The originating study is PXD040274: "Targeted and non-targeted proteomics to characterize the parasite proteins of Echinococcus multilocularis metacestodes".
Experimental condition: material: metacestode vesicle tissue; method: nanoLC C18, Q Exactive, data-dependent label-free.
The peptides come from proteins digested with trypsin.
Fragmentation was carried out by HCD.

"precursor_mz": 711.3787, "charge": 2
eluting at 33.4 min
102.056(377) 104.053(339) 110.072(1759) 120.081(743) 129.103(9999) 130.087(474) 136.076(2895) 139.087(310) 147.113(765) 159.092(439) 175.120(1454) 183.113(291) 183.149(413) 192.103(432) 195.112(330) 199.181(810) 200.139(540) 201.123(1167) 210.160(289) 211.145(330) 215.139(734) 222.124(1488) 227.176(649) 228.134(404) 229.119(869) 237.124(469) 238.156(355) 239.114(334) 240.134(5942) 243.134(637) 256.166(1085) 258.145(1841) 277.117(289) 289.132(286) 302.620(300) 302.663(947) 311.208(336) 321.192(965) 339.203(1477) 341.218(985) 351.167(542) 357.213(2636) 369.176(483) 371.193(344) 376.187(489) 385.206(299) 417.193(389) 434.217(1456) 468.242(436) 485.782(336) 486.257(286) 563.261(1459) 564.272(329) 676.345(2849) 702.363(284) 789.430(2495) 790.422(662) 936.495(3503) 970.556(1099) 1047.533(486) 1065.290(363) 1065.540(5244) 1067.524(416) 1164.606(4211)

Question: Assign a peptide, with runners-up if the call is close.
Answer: EKVEFILEQMR - secure, 99%

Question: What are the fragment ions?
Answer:
102.056 → a(1)
104.053 → immonium M
120.081 → immonium F
175.120 → y(1)
199.181 → int. IL-CO
201.123 → int. VE-CO
215.139 → int. LE-CO
227.176 → int. IL
229.119 → int. VE
240.134 → b(2)-H2O
243.134 → int. LE
258.145 → b(2)
277.117 → int. EF
289.132 → y(2)-NH3
339.203 → b(3)-H2O
357.213 → b(3)
371.193 → int. LEQ
376.187 → int. VEF
417.193 → y(3)-NH3
434.217 → y(3)
468.242 → b(4)-H2O
486.257 → b(4)
563.261 → y(4)
676.345 → y(5)
789.430 → y(6)
936.495 → y(7)
1047.533 → y(8)-H2O
1065.540 → y(8)
1164.606 → y(9)